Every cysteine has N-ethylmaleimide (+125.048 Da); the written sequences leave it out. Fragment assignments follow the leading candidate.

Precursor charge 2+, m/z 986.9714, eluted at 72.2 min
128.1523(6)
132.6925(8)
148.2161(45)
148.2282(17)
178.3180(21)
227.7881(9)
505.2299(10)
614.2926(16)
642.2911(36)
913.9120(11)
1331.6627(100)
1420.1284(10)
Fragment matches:
- 1331.66: y13
- 505.23: b4
- 642.29: b5 +H
- 614.29: a5
Likeliest peptide: FLDEHPGGDEVLFGEVGR
Assignment confidence: 0.60
Other candidates: none
Measured neutral mass: 1971.928 Da

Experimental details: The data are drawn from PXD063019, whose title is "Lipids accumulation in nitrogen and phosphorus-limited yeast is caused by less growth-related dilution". The study covers Yarrowia lipolytica and Rhodotorula toruloides. Conditions of this sample: strain: IFO0880; material: cells; method: label-free data-dependent acquisition, Orbitrap Fusion Lumos. Proteins were cut into peptides with trypsin. Acquired with HCD fragmentation.